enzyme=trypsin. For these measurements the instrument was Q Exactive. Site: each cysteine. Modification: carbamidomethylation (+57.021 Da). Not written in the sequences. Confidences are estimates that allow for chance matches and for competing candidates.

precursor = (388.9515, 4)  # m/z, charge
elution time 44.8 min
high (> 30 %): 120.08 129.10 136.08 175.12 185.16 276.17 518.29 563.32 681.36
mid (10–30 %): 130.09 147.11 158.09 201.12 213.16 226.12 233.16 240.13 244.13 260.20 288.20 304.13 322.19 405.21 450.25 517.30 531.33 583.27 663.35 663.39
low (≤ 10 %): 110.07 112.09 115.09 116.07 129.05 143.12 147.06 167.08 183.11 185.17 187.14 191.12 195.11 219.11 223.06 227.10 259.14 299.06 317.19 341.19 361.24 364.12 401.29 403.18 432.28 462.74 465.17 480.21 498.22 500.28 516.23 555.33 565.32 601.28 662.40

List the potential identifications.
KEEELDKYLETR
Certainty: 99%
Next best: n/a

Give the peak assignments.
Imm-R-NH3 112.09
Imm-Y 136.08
y1-NH3 158.09
y1 175.12
b2-H2O 240.13
y2-NH3 259.14
y2 276.17
y3 405.21
y7^2 462.74
b4-H2O 498.22
y4-H2O 500.28
b4 516.23
y4 518.29
y5-H2O 663.35
y5 681.36
Probable second peptide in the scan: LVMATLK, charge 2, m/z 388.24; its peaks: y1 147.11, b2 213.16, y2 260.20, y3 361.24, y4 432.28, y5 563.32, y6 662.40